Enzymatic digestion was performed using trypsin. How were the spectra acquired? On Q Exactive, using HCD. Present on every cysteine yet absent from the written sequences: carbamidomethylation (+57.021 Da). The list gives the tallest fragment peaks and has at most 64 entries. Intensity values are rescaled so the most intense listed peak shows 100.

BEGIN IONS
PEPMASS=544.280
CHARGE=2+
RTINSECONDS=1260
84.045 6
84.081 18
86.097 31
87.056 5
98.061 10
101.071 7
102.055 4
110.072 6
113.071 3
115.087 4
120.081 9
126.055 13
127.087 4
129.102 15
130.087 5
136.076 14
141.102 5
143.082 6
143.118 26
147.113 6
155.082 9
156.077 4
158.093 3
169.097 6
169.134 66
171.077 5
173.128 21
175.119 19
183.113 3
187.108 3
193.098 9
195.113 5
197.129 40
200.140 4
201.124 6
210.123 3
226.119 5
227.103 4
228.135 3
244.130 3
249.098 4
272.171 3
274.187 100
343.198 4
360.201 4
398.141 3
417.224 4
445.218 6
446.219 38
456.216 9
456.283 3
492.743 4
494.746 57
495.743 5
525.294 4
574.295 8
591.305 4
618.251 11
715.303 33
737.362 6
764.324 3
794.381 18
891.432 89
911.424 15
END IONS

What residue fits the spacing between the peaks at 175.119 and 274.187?
With a residue mass of 99.068, valine (V) matches the gap of 99.068.

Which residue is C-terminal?
Arginine (R).

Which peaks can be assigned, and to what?
175.12 y1 +R
274.19 y2 +V
574.30 y5 +GQD
737.36 y6 +Y
794.38 y7 +G
891.43 y8 +P
446.22 y8 2+
494.75 y9 2+ +P
197.13 b2 +VP
158.09 y1-NH3
169.13 a2
127.09 internal-PG-CO
155.08 internal-PG
195.11 internal-PP
618.25 internal-PGYGQD
84.05 Q-NH3 immonium
101.07 Q immonium
136.08 Y immonium

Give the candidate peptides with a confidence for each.
VPPGYGQDVR
Confidence: 0.99
Alternatives: none

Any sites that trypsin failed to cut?
None were missed.